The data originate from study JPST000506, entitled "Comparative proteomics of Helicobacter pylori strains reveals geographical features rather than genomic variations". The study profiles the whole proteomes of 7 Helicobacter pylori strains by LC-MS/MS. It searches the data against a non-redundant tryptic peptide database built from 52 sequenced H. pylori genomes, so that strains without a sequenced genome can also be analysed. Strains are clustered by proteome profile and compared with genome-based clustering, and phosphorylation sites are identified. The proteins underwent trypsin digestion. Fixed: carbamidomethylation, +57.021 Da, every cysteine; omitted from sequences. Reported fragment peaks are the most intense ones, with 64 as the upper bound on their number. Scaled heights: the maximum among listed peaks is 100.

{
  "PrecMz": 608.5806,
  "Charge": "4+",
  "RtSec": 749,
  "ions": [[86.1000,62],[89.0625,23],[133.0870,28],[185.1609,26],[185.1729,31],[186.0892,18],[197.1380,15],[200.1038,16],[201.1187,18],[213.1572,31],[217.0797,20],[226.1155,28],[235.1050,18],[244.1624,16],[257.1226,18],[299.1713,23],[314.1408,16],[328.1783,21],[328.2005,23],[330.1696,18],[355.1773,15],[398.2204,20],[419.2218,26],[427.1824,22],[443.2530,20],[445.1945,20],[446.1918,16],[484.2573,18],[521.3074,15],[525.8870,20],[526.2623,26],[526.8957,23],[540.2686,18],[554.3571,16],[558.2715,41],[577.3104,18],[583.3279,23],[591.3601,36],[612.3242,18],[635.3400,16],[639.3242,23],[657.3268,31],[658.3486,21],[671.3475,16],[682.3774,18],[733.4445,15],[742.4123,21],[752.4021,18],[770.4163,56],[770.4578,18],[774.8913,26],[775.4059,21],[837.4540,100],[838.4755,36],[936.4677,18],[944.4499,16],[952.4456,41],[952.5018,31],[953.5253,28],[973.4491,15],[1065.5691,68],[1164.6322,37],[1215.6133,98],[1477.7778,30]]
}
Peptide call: IVDLSEIIANAQVIDPSALAHNK
Probability correct: 90%
Competing matches: nothing close
Formula: C107H179N29O35
Calculated monoisotopic mass: 2430.3118 Da
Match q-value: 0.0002
Organism: Helicobacter pylori
Measured neutral mass: 2430.293 Da
Ions assigned: 213.16 = b2, 257.12 = int ANA, 299.17 = int IAN, 398.22 = y3, 445.19 = int DLSE, 577.31 = int PSALAH, 635.34 = y18+++, 639.32 = b6-H2O, 682.38 = y13++, 770.42 = b7, 837.45 = y8, 952.50 = y9, 1065.57 = y10, 1164.63 = y11, 1477.78 = y14